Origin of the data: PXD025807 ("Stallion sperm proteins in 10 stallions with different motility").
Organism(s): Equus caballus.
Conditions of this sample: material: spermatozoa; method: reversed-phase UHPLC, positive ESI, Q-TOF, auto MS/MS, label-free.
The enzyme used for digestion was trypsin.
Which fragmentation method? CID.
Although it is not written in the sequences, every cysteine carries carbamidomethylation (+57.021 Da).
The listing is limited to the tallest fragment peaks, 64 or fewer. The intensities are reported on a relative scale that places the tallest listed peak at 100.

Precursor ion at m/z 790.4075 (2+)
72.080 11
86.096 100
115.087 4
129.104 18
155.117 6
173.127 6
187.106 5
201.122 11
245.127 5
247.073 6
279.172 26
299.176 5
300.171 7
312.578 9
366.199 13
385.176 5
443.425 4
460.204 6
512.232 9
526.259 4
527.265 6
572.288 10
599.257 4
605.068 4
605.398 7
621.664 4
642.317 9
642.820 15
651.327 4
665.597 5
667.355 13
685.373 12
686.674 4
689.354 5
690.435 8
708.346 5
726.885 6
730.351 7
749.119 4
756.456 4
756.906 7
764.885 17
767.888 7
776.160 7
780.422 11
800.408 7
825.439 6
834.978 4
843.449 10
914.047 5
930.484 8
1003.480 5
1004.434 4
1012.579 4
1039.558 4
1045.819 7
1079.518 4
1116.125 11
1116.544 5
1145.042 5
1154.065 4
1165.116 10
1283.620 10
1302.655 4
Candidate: ETDLLLDDSLVSLF
Confidence: leaning, 65%
Neutral mass: 1578.800 Da
Ions assigned: 279.172: y_2 | 366.199: y_3 | 780.422: y_7 | 572.288: b_5 | 685.373: b_6 | 800.408: b_7 | 667.355: b_6-H2O | 1283.620: b_12-H2O | 72.080: immonium V | 86.096: immonium L/I